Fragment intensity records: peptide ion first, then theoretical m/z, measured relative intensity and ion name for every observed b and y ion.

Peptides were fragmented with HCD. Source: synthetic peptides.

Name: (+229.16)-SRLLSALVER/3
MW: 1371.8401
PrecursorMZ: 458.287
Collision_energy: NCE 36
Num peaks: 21
175.119 97 y1
237.155 36 b2++
258.661 4 y4++
293.697 4 b3++
304.162 10 y2
317.202 3 b1
350.239 2 b4++
393.755 9 b5++
403.230 34 y3
429.274 43 b6++
485.816 100 b7++
516.314 39 y4
535.350 50 b8++
586.387 9 b3
587.351 39 y5
599.871 46 b9++
674.383 67 y6
787.467 15 y7
857.541 9 b6
900.551 12 y8
970.625 13 b7

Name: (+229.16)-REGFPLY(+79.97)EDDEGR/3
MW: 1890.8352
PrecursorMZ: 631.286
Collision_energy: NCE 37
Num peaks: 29
175.119 33 y1
193.639 8 b1++
232.140 78 y2
258.161 9 b2++
286.671 37 b3++
360.206 51 b4++
361.183 100 y3
386.271 7 b1
408.732 46 b5++
465.274 40 b6++
476.210 48 y4
515.314 4 b2
538.700 3 y8++
572.335 11 b3
586.789 19 b7++
587.227 18 y9++
591.237 21 y5
651.310 10 b8++
708.824 21 b9++
719.404 23 b4
720.279 23 y6
766.337 25 b10++
830.858 4 b11++
859.369 4 b12++
929.541 5 b6
963.309 26 y7
1076.393 10 y8
1173.446 19 y9
1377.536 3 y11

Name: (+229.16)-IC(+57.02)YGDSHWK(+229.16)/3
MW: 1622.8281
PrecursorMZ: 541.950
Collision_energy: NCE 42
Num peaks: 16
343.254 24 b1
350.211 12 y3++
376.276 73 y1
393.727 3 y4++
503.285 34 b2
531.747 2 b7++
562.355 100 y2
641.298 2 y8++
666.348 7 b3
699.414 4 y3
723.370 8 b4
786.446 3 y4
838.397 60 b5
901.473 1 y5
925.429 18 b6
958.494 3 y6

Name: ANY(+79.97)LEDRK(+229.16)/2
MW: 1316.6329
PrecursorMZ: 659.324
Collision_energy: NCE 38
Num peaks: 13
186.087 30 b2
376.276 59 y1
388.727 16 y4++
429.117 100 b3
445.269 25 y5++
532.377 25 y2
542.201 12 b4
566.784 23 y6++
623.805 25 y7++
671.244 11 b5
786.271 9 b6
889.530 9 y5
942.372 20 b7

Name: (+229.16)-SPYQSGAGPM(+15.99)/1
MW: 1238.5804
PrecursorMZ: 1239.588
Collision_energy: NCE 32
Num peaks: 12
263.106 15 y2
317.202 46 b1
320.127 9 y3
535.218 5 y6
577.318 31 b3
705.377 70 b4
792.409 55 b5
849.430 63 b6
920.468 100 b7
923.393 16 y9
977.489 99 b8
1074.542 9 b9

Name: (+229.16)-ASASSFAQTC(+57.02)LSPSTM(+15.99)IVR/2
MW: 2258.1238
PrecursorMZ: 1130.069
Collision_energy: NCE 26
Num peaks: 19
175.119 60 y1
301.207 60 b1
388.239 40 b2
459.276 60 b3
546.308 60 b4
633.341 60 b5
780.409 80 b6
819.439 60 y7
851.446 80 b7
906.471 40 y8
979.505 80 b8
1080.552 60 b9
1179.586 20 y10
1240.583 40 b10
1280.634 40 y11
1353.667 60 b11
1408.692 20 y12
1440.699 100 b12
1479.729 20 y13

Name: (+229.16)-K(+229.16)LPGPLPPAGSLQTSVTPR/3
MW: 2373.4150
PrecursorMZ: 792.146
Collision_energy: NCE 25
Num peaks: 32
272.172 1 y2
350.760 8 b2++
373.219 1 y3
427.797 8 b4++
476.323 2 b5++
532.865 82 b6++
581.392 15 b7++
587.428 1 b1
607.330 2 y12++
655.857 100 y13++
660.367 2 y6
665.437 7 b9++
693.947 2 b10++
700.512 6 b2
737.463 2 b11++
788.426 3 y7
794.005 4 b12++
837.962 6 y17++
854.586 2 b4
858.035 2 b13++
894.504 2 y18++
908.558 1 b14++
988.542 2 y9
1001.609 2 b16++
1045.564 4 y10
1052.133 3 b17++
1064.723 44 b6
1116.601 2 y11
1213.654 17 y12
1310.706 30 y13
1423.790 1 y14
1674.917 2 y17

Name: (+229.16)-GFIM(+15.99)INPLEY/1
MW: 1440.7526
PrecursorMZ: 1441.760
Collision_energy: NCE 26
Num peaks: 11
287.192 1 b1
434.260 5 b2
521.261 5 y4
547.344 16 b3
635.304 3 y5
694.380 23 b4
807.464 39 b5
921.507 100 b6
1018.559 5 b7
1131.643 25 b8
1260.686 60 b9